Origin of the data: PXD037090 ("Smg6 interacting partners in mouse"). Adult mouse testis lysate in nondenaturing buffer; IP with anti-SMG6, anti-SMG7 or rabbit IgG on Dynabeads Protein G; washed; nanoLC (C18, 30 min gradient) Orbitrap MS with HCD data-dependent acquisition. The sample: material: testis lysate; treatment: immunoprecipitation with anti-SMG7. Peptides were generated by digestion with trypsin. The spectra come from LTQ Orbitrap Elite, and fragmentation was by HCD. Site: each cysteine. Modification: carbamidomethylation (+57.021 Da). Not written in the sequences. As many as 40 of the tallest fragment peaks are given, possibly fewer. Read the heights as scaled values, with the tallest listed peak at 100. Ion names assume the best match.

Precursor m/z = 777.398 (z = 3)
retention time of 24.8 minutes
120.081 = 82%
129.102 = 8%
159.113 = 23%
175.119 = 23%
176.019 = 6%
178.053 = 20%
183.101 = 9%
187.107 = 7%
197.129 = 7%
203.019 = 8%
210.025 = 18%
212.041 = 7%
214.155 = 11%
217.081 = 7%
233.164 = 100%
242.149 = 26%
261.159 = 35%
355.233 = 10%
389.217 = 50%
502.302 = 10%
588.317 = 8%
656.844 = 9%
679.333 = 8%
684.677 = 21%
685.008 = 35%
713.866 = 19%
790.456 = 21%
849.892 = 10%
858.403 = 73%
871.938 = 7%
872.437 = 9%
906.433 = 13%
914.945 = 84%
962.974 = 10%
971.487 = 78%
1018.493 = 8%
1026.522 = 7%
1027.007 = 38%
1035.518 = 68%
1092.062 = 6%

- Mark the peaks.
  175.12 -> y1, 790.46 -> y6, 588.32 -> y9++, 656.84 -> y10++, 713.87 -> y11++, 858.40 -> y13++, 914.95 -> y14++, 971.49 -> y15++, 1035.52 -> y16++, 1092.06 -> y17++, 261.16 -> b2, 389.22 -> b3, 502.30 -> b4, 1018.49 -> b8, 849.89 -> y13-NH3++, 906.43 -> y14-NH3++, 962.97 -> y15-NH3++, 1027.01 -> y16-NH3++, 233.16 -> a2, 214.16 -> int(LQ-CO), 242.15 -> int(LQ), 355.23 -> int(LQL), 120.08 -> imm(F)

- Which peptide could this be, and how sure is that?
  FLQLLCENHNRDLQNFLR [secure]

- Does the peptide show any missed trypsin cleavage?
  1 left uncut: after R11.

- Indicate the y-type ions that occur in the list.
  y1, y6, y9, y10, y11, y13, y14, y15, y16 and y17.

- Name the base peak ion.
  The signal at m/z 233.164 is annotated a2: the first 2 residues (FL), charge 1+, minus CO.